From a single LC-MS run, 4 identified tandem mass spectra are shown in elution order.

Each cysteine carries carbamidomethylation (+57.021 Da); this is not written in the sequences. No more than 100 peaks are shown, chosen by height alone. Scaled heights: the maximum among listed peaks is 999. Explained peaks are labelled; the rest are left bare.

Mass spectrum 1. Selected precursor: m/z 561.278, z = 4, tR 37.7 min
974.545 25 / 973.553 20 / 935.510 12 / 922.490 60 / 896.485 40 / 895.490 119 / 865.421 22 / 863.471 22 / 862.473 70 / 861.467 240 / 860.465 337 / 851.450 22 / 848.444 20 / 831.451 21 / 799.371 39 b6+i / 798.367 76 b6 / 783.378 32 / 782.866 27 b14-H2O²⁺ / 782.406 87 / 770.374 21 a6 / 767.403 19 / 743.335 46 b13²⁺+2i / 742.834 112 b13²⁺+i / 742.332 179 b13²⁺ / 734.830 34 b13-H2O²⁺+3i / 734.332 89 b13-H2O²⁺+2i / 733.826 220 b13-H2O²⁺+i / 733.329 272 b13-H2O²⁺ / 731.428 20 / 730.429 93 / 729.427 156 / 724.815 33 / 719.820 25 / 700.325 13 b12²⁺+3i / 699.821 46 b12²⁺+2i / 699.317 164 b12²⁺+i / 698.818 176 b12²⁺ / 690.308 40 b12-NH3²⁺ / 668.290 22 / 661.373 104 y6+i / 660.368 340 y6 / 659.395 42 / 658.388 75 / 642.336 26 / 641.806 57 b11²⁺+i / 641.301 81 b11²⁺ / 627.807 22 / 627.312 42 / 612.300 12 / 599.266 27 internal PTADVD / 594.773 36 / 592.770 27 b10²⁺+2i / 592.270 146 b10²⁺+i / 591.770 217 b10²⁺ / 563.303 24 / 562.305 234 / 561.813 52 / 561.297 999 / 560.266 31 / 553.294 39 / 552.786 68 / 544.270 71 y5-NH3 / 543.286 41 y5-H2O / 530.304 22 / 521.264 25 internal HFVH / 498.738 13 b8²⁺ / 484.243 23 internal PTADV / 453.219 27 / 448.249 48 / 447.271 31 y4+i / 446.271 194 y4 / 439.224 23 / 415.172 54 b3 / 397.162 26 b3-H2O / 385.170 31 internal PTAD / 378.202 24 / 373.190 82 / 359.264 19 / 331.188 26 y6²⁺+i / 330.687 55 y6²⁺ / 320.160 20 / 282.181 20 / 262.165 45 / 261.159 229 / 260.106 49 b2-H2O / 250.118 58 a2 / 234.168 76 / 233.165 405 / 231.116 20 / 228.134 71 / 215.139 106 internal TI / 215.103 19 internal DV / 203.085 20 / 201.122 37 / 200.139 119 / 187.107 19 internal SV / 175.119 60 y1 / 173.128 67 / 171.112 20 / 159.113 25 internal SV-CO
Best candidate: NYHFVHPTADVDSVVN[Deamidated]GTIR - 90%
Modified residues: deamidation on N16
Monoisotopic mass: 2241.0814 Da
Bonds covered: 10 of 19
Measured neutral mass: 2241.083 Da

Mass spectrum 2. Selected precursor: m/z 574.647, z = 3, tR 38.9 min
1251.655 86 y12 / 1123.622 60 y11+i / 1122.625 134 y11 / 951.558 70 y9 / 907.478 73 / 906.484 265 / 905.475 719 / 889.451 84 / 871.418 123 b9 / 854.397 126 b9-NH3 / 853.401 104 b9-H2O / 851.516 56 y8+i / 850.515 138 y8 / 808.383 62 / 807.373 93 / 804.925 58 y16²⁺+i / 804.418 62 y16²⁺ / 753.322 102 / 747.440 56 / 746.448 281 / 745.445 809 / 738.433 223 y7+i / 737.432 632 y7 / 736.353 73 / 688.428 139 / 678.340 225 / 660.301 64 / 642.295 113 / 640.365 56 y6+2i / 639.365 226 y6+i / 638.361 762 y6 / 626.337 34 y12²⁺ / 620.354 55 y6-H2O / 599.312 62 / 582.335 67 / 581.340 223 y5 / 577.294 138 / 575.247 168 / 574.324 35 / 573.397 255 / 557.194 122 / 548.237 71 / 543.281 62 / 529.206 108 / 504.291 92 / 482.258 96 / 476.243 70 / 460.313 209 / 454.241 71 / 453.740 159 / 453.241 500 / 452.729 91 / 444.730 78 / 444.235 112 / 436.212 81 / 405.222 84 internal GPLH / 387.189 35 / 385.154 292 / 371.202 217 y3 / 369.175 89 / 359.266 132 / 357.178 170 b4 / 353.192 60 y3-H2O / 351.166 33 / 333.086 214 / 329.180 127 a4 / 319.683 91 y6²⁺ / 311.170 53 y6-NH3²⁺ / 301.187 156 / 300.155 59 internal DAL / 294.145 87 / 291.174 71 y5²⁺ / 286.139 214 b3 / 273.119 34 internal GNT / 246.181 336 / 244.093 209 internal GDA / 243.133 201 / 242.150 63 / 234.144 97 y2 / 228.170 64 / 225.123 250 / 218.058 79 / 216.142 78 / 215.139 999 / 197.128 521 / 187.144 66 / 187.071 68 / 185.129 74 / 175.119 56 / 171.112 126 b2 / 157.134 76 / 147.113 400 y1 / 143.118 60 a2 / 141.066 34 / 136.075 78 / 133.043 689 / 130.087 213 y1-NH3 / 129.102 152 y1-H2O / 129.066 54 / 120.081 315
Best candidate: IGDALEGNTLVGPLHSK isolated at M+1 - 99%
Modified residues: none
Monoisotopic mass: 1719.9155 Da
Bonds covered: 14 of 16
Measured neutral mass: 1720.919 Da (M+1 peak)

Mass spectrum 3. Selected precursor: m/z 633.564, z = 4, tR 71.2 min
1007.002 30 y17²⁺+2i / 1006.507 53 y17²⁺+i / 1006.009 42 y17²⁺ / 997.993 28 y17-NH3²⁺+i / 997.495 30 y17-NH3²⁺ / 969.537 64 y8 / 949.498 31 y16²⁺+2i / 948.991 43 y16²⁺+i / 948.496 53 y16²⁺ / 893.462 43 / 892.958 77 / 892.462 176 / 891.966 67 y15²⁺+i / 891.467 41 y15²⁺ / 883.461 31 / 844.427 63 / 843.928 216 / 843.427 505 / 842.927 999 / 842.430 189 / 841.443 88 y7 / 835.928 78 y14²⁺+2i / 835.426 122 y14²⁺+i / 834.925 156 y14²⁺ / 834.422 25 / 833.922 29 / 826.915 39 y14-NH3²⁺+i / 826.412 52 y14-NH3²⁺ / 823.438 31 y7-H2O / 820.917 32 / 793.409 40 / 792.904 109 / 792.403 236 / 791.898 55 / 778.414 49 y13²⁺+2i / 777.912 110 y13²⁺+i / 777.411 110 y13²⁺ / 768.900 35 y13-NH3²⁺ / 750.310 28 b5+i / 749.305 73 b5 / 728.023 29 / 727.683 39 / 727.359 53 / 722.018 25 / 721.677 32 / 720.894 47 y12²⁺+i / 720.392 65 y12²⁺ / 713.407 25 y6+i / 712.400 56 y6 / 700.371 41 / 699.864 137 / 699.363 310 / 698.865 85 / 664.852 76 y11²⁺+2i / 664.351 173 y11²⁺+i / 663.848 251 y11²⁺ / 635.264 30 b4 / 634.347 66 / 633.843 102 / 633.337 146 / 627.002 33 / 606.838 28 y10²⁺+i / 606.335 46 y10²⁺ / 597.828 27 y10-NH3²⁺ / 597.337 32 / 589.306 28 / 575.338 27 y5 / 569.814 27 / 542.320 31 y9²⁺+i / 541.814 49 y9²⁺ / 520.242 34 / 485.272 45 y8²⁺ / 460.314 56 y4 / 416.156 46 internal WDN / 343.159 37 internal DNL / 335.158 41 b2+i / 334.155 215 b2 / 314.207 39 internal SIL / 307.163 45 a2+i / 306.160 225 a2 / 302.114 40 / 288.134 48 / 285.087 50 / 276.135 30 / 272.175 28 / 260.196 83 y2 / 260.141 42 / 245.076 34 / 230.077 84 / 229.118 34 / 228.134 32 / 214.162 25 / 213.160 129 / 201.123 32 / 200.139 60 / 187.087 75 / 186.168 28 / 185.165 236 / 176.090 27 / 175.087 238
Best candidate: FWWDNLDNIDEIKEHDSILK isolated at M+1 - 99%
Modified residues: none
Monoisotopic mass: 2529.2176 Da
Bonds covered: 16 of 19
Measured neutral mass: 2530.227 Da (M+1 peak)

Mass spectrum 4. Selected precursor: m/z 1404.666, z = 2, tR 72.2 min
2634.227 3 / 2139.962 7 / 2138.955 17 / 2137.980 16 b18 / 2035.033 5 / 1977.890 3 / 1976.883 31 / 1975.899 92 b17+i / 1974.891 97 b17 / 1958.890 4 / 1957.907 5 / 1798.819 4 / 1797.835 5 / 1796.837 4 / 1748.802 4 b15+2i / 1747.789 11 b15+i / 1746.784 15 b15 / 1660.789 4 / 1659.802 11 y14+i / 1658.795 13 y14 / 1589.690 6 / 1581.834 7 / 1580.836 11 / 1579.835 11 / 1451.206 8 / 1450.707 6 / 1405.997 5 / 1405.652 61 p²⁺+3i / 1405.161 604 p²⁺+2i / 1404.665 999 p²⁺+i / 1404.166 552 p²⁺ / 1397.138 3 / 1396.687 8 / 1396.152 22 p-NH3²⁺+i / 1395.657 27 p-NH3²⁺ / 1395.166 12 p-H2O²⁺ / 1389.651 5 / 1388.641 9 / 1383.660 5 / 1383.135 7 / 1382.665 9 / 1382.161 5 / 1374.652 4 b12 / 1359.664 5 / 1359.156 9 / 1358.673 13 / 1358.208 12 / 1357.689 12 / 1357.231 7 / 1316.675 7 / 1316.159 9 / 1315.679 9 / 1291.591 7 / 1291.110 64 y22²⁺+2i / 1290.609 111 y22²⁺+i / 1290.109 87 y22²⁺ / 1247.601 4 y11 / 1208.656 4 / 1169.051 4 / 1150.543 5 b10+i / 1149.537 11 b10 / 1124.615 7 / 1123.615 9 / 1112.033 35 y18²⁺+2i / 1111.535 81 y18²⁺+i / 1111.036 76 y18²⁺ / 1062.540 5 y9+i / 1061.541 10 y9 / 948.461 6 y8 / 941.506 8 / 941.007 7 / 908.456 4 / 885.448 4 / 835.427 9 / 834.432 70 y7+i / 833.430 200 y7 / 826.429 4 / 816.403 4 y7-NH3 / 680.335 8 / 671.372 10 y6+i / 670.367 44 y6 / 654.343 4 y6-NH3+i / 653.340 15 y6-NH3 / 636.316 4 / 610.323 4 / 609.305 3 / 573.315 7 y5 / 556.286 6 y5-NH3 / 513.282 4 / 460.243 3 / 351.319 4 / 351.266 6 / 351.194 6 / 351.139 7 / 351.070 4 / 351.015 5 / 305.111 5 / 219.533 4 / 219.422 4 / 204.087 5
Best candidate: LDATADFVCRPQWGEIDYPPPFGR isolated at M+1 - 90%
Modified residues: only the fixed ones
Monoisotopic mass: 2806.3173 Da
Bonds covered: 10 of 23
Measured neutral mass: 2807.317 Da (M+1 peak)

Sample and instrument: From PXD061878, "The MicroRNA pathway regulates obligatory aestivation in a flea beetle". Taxonomy: Psylliodes chrysocephalus. Sample details: material: whole body, adult females (pool of 4). Proteolytic enzyme: trypsin. Spectra were recorded on Q Exactive using HCD fragmentation.